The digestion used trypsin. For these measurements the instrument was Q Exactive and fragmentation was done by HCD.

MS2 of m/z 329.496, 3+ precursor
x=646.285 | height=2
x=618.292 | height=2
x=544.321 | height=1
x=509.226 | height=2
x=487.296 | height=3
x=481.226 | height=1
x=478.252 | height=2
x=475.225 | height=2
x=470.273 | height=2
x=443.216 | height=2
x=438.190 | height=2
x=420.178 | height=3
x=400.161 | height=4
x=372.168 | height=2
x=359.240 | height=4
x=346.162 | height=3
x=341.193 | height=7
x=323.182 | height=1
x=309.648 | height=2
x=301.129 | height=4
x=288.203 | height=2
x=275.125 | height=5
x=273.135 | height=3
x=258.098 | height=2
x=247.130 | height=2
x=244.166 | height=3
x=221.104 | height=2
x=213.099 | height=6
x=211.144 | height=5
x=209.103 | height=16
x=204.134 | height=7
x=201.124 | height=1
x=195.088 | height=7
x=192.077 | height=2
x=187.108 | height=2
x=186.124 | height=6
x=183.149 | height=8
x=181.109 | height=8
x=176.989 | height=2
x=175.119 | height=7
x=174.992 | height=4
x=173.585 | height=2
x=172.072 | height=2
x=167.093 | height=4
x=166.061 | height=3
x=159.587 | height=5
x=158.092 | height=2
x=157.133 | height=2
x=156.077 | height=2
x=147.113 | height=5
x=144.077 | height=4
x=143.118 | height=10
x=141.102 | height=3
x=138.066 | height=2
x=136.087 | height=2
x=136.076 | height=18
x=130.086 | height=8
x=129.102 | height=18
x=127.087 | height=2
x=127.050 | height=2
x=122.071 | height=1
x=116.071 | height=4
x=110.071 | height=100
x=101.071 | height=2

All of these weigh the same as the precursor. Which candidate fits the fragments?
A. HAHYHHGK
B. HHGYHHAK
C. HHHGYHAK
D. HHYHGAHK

HAHYHHGK, candidate A. Totals of matched b and y ions: 9 for A, 3 for B, 3 for C and 4 for D.

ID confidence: near certain
Peaks accounted for:
immonium H 110.071
immonium Y 136.076
y1-H2O 129.102
b2 209.103
a2 181.109
y1-NH3 130.086
y3 341.193
internal-HG 195.088
y2 204.134
y2-H2O 186.124
y1 147.113
internal-HH 275.125
internal-HG-CO 167.093
internal-HY 301.129
internal-HY-CO 273.135
b3 346.162
b4 509.226
b5 646.285
internal-AHY 372.168
a5 618.292
y4 478.252
internal-HYH 438.190
y2-NH3 187.108
b3++ 173.585
internal-HH-CO 247.130
y3-H2O 323.182